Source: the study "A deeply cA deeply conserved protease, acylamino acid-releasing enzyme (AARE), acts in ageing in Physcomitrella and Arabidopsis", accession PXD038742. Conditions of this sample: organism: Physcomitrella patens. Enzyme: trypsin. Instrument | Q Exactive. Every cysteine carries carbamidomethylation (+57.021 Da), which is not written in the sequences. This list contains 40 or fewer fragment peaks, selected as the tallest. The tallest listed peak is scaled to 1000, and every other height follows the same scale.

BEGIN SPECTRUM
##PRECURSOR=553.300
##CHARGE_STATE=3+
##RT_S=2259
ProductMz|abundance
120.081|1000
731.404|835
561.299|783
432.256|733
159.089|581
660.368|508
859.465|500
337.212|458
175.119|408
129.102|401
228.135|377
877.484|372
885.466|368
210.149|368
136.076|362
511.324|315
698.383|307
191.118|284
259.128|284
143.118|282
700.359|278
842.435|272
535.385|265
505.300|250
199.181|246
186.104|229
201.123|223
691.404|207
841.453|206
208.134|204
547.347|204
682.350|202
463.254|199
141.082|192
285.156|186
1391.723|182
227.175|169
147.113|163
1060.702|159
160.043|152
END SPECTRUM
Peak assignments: 175.119 [y1], 432.256 [y4], 561.299 [y5], 660.368 [y6], 731.404 [y7], 859.465 [y8], 285.156 [b3], 700.359 [b8], 841.453 [y8-H2O], 842.435 [y8-NH3], 682.350 [b8-H2O], 143.118 [a2], 228.135 [internal GAV]
Proposed sequence: VANVSTGAVQAVEGISR
Confidence: very strong, 99%
Formula: C69H120N22O25
Intensity explained: 41%
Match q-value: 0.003
Termini: one end was not made by the enzyme
Order not shown by the fragments: V1-N3, V4-A8, G14-S16